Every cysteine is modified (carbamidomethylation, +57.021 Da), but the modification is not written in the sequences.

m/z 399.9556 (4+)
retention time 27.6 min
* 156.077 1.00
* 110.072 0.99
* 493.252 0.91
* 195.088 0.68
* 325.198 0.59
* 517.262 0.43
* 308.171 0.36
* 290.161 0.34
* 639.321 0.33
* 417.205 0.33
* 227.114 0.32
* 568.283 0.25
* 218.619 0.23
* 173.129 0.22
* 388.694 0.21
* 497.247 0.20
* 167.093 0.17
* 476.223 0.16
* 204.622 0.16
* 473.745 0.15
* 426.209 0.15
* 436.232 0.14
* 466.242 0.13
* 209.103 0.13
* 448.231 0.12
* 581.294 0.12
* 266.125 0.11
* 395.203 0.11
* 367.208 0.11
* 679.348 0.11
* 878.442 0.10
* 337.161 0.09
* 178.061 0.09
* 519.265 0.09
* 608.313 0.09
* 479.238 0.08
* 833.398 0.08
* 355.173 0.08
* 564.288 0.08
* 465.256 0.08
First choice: HGLQGASLGHAAAAQAH
P(correct): 0.99
PTMs: none
Matched intensity: 81%
Protein: Transcription factor Gibbin (AHDC1, Q5TGY3)
Residues: 1427-1443
Observed mass: 1595.793 Da
Order not shown by the fragments: H1-G2
Ions assigned: 110.072 = imm(H), 156.077 = y1, 167.093 = a2, 195.088 = b2, 209.103 = y2-H2O, 218.619 = b4^2, 227.114 = y2, 266.125 = int(GHA), 290.161 = b3-H2O, 308.171 = b3, 337.161 = y3-H2O, 355.173 = y3, 388.694 = y8^2, 395.203 = int(SLGH), 417.205 = y9^2, 426.209 = y4, 436.232 = b4, 465.256 = a5, 473.745 = y10^2, 476.223 = b5-NH3, 493.252 = b5, 497.247 = y5, 517.262 = y11^2, 564.288 = b6, 568.283 = y6, 581.294 = y13^2, 639.321 = y7, 833.398 = y9

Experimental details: Species: Homo sapiens. The fragments were produced by HCD.